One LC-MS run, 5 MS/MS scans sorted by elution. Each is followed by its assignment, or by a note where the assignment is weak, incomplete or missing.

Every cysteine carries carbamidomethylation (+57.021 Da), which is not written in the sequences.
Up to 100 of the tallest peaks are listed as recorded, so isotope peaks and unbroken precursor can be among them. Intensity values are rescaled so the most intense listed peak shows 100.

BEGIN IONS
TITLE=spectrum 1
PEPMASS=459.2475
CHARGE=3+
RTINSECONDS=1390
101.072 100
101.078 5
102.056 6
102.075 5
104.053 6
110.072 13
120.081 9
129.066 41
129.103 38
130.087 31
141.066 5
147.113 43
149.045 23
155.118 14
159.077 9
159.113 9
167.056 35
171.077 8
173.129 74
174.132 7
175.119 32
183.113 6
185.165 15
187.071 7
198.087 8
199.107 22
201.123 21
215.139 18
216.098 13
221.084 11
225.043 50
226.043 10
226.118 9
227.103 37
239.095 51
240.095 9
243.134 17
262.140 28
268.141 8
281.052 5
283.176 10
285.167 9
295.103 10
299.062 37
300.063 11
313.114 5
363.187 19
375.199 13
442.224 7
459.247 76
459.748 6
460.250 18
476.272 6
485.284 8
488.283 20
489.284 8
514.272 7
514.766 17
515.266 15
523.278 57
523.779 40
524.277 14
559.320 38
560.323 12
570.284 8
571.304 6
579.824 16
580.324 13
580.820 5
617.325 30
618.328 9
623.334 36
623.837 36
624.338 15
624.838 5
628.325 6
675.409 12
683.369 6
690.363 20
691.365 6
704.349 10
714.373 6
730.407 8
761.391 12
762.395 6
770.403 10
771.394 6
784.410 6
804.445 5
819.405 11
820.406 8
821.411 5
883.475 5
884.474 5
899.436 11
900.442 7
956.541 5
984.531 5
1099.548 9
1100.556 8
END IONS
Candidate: GASIQRPGMLTDK isolated at M+2, probability 99%
Modified residues: none
Peaks accounted for:
  147.113 y1
  262.140 y2
  363.187 y3
  476.272 y4
  761.391 y7
  523.278 y9++
  579.824 y10++
  623.334 y11++
  129.066 b2
  216.098 b3
  129.103 y1-H2O
  130.087 y1-NH3
  514.272 y9-H2O++
  514.766 y9-NH3++
  571.304 y10-NH3++
  198.087 b3-H2O
  101.072 a2
  442.224 int. RPGM
  485.284 int. SIQR
  104.053 imm(M)
  102.075 a2 M+1
  515.266 y9-NH3++ M+1
  523.779 y9++ M+1
  524.277 y9++ M+2
  580.324 y10++ M+1
  623.837 y11++ M+1
  624.338 y11++ M+2
  624.838 y11++ M+3
  762.395 y7 M+1

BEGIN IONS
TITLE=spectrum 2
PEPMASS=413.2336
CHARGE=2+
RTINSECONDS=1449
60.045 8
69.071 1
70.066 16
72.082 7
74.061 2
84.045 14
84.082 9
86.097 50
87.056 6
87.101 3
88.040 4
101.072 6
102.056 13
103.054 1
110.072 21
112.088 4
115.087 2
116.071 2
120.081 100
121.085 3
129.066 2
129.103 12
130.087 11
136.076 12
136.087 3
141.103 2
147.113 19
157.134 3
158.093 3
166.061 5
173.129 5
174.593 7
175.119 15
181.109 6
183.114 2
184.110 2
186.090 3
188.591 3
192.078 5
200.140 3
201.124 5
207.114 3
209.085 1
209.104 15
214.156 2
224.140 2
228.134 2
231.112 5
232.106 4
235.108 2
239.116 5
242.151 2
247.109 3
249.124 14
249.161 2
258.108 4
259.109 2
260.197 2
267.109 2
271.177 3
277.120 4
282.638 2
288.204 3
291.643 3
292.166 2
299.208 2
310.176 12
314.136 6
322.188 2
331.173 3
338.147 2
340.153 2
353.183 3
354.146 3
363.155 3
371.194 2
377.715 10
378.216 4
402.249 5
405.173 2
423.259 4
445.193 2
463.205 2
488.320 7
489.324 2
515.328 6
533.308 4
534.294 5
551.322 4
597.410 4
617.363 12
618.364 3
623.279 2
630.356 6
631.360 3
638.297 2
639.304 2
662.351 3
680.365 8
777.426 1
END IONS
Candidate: AHELSLR, probability 45%
Peaks accounted for:
  175.119 y1
  288.204 y2
  488.320 y4
  617.363 y5
  377.715 y6++
  209.104 b2
  338.147 b3
  158.093 y1-NH3
  271.177 y2-NH3
  181.109 a2
  60.045 imm(S)
  84.045 imm(E-H2O)
  86.097 imm(L/I)
  102.056 imm(E)
  110.072 imm(H)
  112.088 imm(R-NH3)
  87.101 imm(L/I) M+1
  378.216 y6++ M+1
  489.324 y4 M+1
  618.364 y5 M+1

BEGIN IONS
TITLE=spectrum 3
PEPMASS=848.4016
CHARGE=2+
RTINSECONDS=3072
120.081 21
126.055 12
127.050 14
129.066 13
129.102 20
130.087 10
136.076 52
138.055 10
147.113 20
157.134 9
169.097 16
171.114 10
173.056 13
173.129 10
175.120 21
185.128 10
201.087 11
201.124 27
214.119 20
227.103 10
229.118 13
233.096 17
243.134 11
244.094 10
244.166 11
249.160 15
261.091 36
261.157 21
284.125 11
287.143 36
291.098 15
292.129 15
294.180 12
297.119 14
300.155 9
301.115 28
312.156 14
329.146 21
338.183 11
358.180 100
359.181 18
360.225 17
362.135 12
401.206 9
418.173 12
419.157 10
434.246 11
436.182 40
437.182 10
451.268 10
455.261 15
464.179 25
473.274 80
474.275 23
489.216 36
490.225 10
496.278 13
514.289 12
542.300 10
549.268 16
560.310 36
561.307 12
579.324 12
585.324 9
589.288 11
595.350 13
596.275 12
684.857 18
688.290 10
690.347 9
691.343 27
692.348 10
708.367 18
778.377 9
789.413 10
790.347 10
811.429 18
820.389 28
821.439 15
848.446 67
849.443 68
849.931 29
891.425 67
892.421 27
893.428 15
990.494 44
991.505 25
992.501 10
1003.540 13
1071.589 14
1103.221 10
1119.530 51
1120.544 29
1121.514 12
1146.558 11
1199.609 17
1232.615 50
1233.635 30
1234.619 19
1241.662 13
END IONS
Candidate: N[Deamidated]GAGYLEVAEMSPTQK, probability 99%
Modified residues: deamidation on N1
Peaks accounted for:
  147.113 y1
  473.274 y4
  560.310 y5
  691.343 y6
  820.389 y7
  891.425 y8
  990.494 y9
  1119.530 y10
  1232.615 y11
  173.056 b2
  244.094 b3
  301.115 b4
  464.179 b5
  129.102 y1-H2O
  130.087 y1-NH3
  455.261 y4-H2O
  688.290 b7-H2O
  436.182 a5
  292.129 int. AGY
  300.155 int. EVA
  419.157 int. AEMS
  136.076 imm(Y)
  437.182 a5 M+1
  474.275 y4 M+1
  692.348 y6 M+1
  892.421 y8 M+1
  893.428 y8 M+2
  991.505 y9 M+1
  992.501 y9 M+2

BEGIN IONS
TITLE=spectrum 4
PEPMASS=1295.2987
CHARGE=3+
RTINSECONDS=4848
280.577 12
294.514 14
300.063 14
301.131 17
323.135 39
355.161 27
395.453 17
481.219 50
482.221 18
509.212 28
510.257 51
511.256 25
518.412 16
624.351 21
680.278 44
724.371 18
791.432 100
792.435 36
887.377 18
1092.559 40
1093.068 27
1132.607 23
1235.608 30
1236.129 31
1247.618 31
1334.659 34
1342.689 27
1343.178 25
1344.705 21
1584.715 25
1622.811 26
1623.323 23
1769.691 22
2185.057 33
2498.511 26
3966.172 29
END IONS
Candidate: EPNWNGPQEFTIGVEPIFQNHLSDNNLPAISFEK isolated at M+2, probability 30% or EPNWNGPQEFTIGVEPIFQN[Deamidated]HLSDNNLPAISFEK isolated at M+1, probability 15% or EPNWNGPQ[Deamidated]EFTIGVEPIFQNHLSDNNLPAISFEK isolated at M+1, probability 5% or EPNWN[Deamidated]GPQEFTIGVEPIFQNHLSDNNLPAISFEK isolated at M+1, probability 5%
Peaks accounted for for the leading candidate:
  510.257 y4
  791.432 y7
  1132.607 y10
  1247.618 y11
  1334.659 y12
  724.371 y13++
  1092.559 y19++
  323.135 b3-H2O
  509.212 b4-H2O
  680.278 b6-H2O
  301.131 int. NW
  355.161 int. PQE
  511.256 y4 M+1
  792.435 y7 M+1
  1093.068 y19++ M+1

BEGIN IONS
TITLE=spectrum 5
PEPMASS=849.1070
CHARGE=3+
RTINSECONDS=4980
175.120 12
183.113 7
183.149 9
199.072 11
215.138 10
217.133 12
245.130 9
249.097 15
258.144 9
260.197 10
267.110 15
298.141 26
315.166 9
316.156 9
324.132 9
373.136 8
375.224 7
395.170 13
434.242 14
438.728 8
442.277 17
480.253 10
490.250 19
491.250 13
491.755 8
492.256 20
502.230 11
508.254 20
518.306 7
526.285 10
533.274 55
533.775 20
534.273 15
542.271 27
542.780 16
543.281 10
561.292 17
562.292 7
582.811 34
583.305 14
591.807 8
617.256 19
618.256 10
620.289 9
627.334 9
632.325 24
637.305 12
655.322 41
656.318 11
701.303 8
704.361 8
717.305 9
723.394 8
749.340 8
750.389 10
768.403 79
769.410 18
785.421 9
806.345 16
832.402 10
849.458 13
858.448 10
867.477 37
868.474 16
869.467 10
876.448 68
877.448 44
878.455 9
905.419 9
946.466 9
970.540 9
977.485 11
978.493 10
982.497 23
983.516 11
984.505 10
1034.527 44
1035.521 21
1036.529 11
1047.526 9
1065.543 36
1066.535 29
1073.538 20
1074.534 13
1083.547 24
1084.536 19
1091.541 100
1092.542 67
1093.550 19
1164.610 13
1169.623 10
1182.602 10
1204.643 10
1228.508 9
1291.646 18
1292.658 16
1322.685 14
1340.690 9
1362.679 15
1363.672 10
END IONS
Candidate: EHGALFLVDTVASLGGTPFAADDLK isolated at M+1, probability 99%
Modified residues: none
Peaks accounted for:
  260.197 y2
  375.224 y3
  490.250 y4
  561.292 y5
  632.325 y6
  876.448 y8
  438.728 y8++
  977.485 y9
  1034.527 y10
  1091.541 y11
  1204.643 y12
  1291.646 y13
  1362.679 y14
  267.110 b2
  324.132 b3
  395.170 b4
  508.254 b5
  655.322 b6
  768.403 b7
  867.477 b8
  434.242 b8++
  982.497 b9
  1083.547 b10
  542.271 b10++
  1182.602 b11
  591.807 b11++
  627.334 b12++
  1340.690 b13
  858.448 y8-H2O
  480.253 y9-H2O++
  1073.538 y11-H2O
  249.097 b2-H2O
  637.305 b6-H2O
  750.389 b7-H2O
  1065.543 b10-H2O
  533.274 b10-H2O++
  1164.610 b11-H2O
  582.811 b11-H2O++
  1322.685 b13-H2O
  983.516 b20-H2O++
  217.133 int. PF-CO
  245.130 int. PF
  258.144 int. VAS
  315.166 int. SLGG
  373.136 int. AADD
  502.230 int. PFAAD
  617.256 int. PFAADD
  491.250 y4 M+1
  533.775 b10-H2O++ M+1
  534.273 b10-H2O++ M+2
  562.292 y5 M+1
  618.256 int. PFAADD M+1
  769.410 b7 M+1
  868.474 b8 M+1
  877.448 y8 M+1
  878.455 y8 M+2
  978.493 y9 M+1
  1074.534 y11-H2O M+1
  1092.542 y11 M+1
  1093.550 y11 M+2
  1292.658 y13 M+1
  1363.672 y14 M+1

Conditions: Proteins were proteolysed with trypsin. Tandem mass spectra were obtained by HCD.